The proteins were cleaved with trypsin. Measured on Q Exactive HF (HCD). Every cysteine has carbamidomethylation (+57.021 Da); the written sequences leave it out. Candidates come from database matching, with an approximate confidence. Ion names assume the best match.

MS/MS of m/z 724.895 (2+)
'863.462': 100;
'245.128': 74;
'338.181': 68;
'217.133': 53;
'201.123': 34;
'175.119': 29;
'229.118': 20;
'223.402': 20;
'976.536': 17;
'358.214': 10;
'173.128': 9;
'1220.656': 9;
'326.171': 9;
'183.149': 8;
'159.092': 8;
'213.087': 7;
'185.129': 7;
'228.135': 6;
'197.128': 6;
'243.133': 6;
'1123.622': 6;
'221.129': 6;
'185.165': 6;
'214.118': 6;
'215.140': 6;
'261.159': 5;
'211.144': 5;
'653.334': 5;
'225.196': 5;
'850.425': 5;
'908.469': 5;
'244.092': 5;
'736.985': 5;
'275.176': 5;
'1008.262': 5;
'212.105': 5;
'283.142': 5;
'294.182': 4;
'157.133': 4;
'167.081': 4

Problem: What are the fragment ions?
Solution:
mz,ion
175.119,y1 +R
338.181,y2 +Y
653.334,y5 +TVD
863.462,y7 +PL
976.536,y8 +L
1123.622,y9 +F
1220.656,y10 +P
229.118,b2 +DL
326.171,b3 +P
201.123,a2
183.149,LP-CO internal
197.128,LT-H2O internal
211.144,LP internal
215.140,LT internal
217.133,PF-CO internal
245.128,PF internal
261.159,FL internal
358.214,LPF internal

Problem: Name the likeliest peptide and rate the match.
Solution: DLPFLPLTVDYR
Est. probability: 99%

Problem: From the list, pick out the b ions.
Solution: b2 and b3.

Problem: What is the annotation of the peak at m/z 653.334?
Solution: m/z: 653.334 | Ion: y5 | Description: the last 5 residues (TVDYR), charge 1+

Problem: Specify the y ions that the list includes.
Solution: y1, y2, y5, y7, y8, y9 and y10.

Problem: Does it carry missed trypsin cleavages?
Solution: Zero missed sites.